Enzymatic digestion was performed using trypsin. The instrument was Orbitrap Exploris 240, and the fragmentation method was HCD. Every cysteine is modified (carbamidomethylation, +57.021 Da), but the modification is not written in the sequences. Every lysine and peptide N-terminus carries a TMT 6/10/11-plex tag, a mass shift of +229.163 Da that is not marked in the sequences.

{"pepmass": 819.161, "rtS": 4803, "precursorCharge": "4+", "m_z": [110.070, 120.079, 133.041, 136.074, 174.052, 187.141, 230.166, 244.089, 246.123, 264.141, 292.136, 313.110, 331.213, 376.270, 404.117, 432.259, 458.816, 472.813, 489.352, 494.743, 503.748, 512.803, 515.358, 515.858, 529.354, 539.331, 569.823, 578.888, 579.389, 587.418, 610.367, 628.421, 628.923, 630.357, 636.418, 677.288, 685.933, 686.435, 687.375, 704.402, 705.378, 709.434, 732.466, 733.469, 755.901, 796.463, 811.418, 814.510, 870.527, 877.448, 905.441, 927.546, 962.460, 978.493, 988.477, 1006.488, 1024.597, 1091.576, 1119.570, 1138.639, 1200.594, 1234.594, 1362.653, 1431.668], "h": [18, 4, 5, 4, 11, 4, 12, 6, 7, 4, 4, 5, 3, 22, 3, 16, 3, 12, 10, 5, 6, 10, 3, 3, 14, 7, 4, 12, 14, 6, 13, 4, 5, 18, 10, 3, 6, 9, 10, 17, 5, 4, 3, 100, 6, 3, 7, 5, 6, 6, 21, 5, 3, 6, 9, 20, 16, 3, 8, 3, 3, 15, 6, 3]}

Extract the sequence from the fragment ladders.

From precursor m/z 819.161 and charge 4+, the neutral mass comes to 3272.615 Da.

Stepping through the y ions from the C-terminus, beginning from water plus a proton (19.018):
y1 376.270: +357.252 = K(+229.16)
y2 489.352: +113.082 = L/I
y3 636.418: +147.066 = F
y4 733.469: +97.051 = P
y5 870.527: +137.058 = H
y6 927.546: +57.019 = G
y7 1024.597: +97.051 = P
y8 1138.639: +114.042 = N
Taking the last y ion from MH+ leaves 2134.98 = a gap, left open

With a proton (1.007) as the starting point, the b ladder from the N-terminus reads:
b1 331.213: +330.206 = T with the terminal +229.16
b2 432.259: +101.046 = T
b4 630.357: +198.098 = a gap that may be P + T (this step gives no order)
b5 687.375: +57.018 = G
b? 905.441: +218.066 = a gap that may be A + M(+15.99), or M + S (this step gives no order)
b? 1006.488: +101.047 = T
b? 1119.570: +113.082 = L/I
b? 1234.594: +115.024 = D
b? 1362.653: +128.059 = Q

The complement of y 1138.639 lies 773.34 from b 1362.653: a gap, left open

Combined: TT<198.098>G<218.066>TLDQ<773.34>NPGHPFLK. These steps give only the mass of each gap. Each L may be isoleucine.

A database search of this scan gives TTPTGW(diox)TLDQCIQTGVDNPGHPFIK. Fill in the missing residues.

198.098 = PT (calculated 198.100)
218.066 = W(diox) (calculated 218.069)
773.34 = C(cam)IQTGVD (calculated 773.338)
Whole peptide: calculated 3272.654 Da, measured 3272.615.

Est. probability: 0.90
Interpreted peaks:
376.27,y1
489.35,y2
636.42,y3
733.47,y4
870.53,y5
927.55,y6
1024.60,y7
512.80,y7 2+
1138.64,y8
569.82,y8 2+
705.38,y11 2+
755.90,y12 2+
331.21,b1
432.26,b2
630.36,b4
687.38,b5
905.44,b6
1006.49,b7
1119.57,b8
1234.59,b9
1362.65,b10
811.42,y13-NH3 2+
988.48,b7-H2O
877.45,a6
978.49,a7
1091.58,a8
244.09,internal DQ
292.14,internal PGH
404.12,internal DQC
110.07,imm(H)
120.08,imm(F)
133.04,imm(C(cam))
230.17,tag ion